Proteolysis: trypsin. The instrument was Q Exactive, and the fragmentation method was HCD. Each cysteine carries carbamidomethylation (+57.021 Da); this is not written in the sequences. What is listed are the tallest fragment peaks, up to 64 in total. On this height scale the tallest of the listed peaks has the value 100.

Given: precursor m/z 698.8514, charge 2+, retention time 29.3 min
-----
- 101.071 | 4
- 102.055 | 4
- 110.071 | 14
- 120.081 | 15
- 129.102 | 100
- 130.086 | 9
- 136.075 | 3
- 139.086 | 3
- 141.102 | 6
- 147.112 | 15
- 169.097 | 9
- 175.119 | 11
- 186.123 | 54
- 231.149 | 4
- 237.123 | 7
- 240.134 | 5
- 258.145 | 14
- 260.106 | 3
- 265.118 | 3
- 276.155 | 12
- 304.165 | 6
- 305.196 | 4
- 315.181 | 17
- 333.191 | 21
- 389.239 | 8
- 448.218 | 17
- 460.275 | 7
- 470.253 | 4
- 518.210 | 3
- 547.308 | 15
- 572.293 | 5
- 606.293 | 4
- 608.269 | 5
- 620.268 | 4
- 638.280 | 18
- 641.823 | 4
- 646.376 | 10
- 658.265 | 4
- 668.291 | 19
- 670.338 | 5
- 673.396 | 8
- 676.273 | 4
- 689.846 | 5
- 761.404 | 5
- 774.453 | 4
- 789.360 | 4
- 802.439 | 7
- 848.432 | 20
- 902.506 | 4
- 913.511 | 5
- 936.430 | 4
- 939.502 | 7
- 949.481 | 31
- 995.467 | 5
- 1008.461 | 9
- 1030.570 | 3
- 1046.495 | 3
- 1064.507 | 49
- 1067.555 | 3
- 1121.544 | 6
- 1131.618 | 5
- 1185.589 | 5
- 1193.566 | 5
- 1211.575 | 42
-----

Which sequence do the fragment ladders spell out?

A precursor at m/z 698.8514 with charge 2+ means a neutral mass of 1395.688 Da.

y series from the C-terminal end, starting value H2O + H+ (19.018):
y1 147.112: +128.094 = K
y2 276.155: +129.043 = E
y3 389.239: +113.084 = L/I
y4 460.275: +71.036 = A
y5 547.308: +87.033 = S
y6 646.376: +99.068 = V
y7 761.404: +115.028 = D
y8 848.432: +87.028 = S
y9 949.481: +101.049 = T
y10 1064.507: +115.026 = tentatively D
y11 1211.575: +147.068 = F
MH+ minus the last y ion: 185.12 = a gap (could be G + K, in either order)

The b series is read from the N-terminus and starts from a proton (1.007):
b2 186.123: +185.116 = a gap (could be G + K, in either order)
b3 333.191: +147.068 = F
b4 448.218: +115.027 = tentatively D
b 1008.461: +560.243 = an open gap
b 1121.544: +113.083 = L/I
The last b ion falls 257.14 short of MH+ minus water, which corresponds to a gap (could be E + K, or R + T, in either order)

Partial sequence: (185.116 Da)F(115.027 Da)TSDVSALEK. Mass does not tell L from I, so L stands for either.

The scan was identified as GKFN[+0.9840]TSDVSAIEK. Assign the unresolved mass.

The gap of 185.116 is GK, calculated 185.116.
The gap of 115.027 is N[+0.9840], calculated 115.027.
Total: 1395.688 Da calculated, 1395.688 Da from the precursor.

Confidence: 0.99
Peak labels: y(1)+ 147.112 | y(2)+ 276.155 | y(3)+ 389.239 | y(4)+ 460.275 | y(5)+ 547.308 | y(6)+ 646.376 | y(7)+ 761.404 | y(8)+ 848.432 | y(9)+ 949.481 | y(10)+ 1064.507 | y(11)+ 1211.575 | y(11)++ 606.293 | y(12)++ 670.338 | b(2)+ 186.123 | b(3)+ 333.191 | b(4)+ 448.218 | b(10)+ 1008.461 | b(11)+ 1121.544 | y(1)-H2O+ 129.102 | y(1)-NH3+ 130.086 | y(2)-H2O+ 258.145 | y(10)-H2O+ 1046.495 | y(11)-H2O+ 1193.566 | b(2)-NH3+ 169.097 | b(3)-H2O+ 315.181 | a(3)+ 305.196 | p-H2O++ 689.846 | imm(E) 102.055 | imm(F) 120.081